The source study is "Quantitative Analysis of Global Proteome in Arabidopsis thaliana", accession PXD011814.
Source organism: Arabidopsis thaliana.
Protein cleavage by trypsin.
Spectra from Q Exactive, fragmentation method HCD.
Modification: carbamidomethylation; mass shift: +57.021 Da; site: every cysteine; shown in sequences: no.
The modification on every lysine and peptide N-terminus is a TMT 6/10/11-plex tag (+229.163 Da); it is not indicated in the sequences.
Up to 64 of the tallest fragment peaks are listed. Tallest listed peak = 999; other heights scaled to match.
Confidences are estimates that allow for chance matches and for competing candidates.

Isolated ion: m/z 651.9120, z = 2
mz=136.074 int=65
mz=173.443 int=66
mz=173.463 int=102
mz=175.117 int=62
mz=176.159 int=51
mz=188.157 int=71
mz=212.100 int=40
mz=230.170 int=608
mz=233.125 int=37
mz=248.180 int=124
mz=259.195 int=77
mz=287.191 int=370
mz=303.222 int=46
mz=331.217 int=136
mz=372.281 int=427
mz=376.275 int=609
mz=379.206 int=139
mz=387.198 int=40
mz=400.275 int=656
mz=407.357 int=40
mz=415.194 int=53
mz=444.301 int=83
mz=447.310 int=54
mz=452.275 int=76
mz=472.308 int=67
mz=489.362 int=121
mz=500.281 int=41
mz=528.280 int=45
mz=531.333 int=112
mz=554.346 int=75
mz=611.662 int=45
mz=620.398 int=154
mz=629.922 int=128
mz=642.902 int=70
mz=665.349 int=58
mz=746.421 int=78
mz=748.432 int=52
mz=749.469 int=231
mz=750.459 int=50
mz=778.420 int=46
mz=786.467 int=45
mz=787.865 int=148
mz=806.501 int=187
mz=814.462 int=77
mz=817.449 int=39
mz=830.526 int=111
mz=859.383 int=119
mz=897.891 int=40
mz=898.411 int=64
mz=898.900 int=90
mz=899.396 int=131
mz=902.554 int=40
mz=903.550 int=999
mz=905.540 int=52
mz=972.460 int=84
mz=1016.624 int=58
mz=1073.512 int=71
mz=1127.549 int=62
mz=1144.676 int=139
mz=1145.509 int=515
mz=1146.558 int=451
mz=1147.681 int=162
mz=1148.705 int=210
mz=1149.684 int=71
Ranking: {"GLPGPYIK": "99%"}
PTMs: only the fixed ones
Elemental formula: C57[13C]8H105N11[15N]2O14
Error: -1.4 ppm
What each peak is: immonium Y 136.074, tag ion 230.170, a1 259.195, b1 287.191, a2 372.281, y1 376.275, b2 400.275, int PGPY 415.194, y6^2 452.275, y2 489.362, int PGPYI 528.280, b4 554.346, p-H2O^2 642.902, y4 749.469, a6 786.467, y5 806.501, b6 814.462, y6 903.550, y7 1016.624